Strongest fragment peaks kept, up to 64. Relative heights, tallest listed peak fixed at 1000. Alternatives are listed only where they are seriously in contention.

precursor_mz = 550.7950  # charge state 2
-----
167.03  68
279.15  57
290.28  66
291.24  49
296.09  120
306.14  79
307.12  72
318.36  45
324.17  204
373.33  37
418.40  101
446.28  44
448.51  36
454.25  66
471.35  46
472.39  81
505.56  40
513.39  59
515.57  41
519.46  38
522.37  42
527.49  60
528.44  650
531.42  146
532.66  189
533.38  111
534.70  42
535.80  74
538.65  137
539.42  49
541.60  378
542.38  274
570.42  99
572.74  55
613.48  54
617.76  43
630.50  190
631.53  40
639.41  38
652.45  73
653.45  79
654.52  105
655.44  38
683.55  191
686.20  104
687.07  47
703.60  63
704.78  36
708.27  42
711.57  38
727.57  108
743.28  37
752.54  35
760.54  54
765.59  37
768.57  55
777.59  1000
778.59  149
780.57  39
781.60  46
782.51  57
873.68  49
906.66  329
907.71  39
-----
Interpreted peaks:
324.17: b2
418.40: y4
471.35: b3
513.39: y5-H2O
531.42: y5
541.60: parent-H2O^2
570.42: b4
613.48: y6-NH3
630.50: y6
631.53: y6 13C
683.55: b5
752.54: b6-H2O
760.54: y7-NH3
777.59: y7
778.59: y7 13C
906.66: y8
907.71: y8 13C
Ranked matches:
1) [Carbamidomethyl]-HEFVLSGVR 70%
2) H[Carbamidomethyl]EFVLSGVR 20%
Positional isomers that this scan does not fully resolve.
Source protein: Probable glycine dehydrogenase (decarboxylating) subunit 2 (gcvPB, A6QH79) | Species: Staphylococcus aureus

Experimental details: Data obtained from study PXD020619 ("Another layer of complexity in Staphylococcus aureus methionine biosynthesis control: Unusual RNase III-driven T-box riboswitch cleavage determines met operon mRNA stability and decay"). The sample originates from Staphylococcus aureus subsp. aureus str. Newman. For digestion, trypsin was used. Precursors were fragmented using CID. The fragment scans are low resolution (about ±0.5 m/z).